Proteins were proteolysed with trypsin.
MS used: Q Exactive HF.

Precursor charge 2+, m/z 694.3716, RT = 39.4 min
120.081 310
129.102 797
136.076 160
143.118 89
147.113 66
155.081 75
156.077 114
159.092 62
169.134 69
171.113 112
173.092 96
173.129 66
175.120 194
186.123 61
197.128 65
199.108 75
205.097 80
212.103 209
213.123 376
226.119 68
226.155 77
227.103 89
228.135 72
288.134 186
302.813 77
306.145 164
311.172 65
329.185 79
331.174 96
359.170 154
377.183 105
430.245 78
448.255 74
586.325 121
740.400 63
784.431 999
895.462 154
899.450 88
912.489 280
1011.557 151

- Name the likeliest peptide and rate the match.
  FGTAVQPTPTGGVR
Confidence in the match: very strong

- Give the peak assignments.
  - immonium F, 120.081
- int(AV-CO), 143.118
- int(TA-H2O), 155.081
- int(AV), 171.113
- int(TA), 173.092
- y1, 175.120
- int(PT), 199.108
- b2, 205.097
- int(QP), 226.119
- int(VQ), 228.135
- b3-H2O, 288.134
- b3, 306.145
- b4-H2O, 359.170
- b4, 377.183
- y6, 586.325
- y8, 784.431
- y9-NH3, 895.462
- y9, 912.489
- y10, 1011.557

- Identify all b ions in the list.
  b2, b3 and b4.

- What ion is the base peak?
  m/z 784.431 is identified as y8, representing the last 8 residues (PTPTGGVR), charge 1+.

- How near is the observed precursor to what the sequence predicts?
  The mass error is +2.2 ppm, as the calculated m/z is 694.3701.

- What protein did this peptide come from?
  SAP domain-containing protein (CNMCM8927_009167, A0AAN5YLD6, Aspergillus lentulus), residues 205 to 218; number of other genes with the same peptide: 1.